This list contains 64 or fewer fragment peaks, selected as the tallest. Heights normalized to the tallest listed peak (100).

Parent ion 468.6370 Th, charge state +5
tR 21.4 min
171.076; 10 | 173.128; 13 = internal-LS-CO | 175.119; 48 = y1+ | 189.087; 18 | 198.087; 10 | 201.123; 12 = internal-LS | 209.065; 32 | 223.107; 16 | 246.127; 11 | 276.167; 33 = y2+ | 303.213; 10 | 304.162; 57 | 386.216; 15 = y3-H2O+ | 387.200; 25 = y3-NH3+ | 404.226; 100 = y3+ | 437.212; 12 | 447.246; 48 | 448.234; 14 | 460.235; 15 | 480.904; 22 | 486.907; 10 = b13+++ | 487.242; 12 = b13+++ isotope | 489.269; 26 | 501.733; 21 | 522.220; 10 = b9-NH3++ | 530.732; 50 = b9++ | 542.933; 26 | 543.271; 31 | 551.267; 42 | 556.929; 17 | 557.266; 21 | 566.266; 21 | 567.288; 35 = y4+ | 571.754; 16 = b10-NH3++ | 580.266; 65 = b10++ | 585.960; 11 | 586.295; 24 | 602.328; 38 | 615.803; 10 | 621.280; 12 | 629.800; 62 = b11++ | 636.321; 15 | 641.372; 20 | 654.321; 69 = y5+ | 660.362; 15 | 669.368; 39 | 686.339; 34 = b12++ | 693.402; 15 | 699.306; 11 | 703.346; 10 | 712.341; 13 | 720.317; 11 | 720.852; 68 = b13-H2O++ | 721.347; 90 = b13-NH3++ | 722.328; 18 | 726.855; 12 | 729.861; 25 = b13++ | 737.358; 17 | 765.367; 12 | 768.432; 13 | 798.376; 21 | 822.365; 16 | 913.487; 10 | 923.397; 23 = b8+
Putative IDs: {"KANNDNEHHVVLSVQSYQTR": "99%"}
Mods: none; Elemental formula: C98H155N33O34; Theoretical neutral mass: 2338.1414 Da; Precursor mass error: +3.1 ppm; From protein: Putative eukaryotic translation initiation factor 3 subunit 7 (TGGT1_317720, S7UGQ9); Protein's organism: Toxoplasma gondii; Observed mass: 2338.149 Da

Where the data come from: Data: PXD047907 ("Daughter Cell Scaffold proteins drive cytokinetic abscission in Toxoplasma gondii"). Species of origin: Toxoplasma gondii GT1. Experimental condition: material: tachyzoites. Cleaved with trypsin. The mass spectrometer used for acquisition was Q Exactive.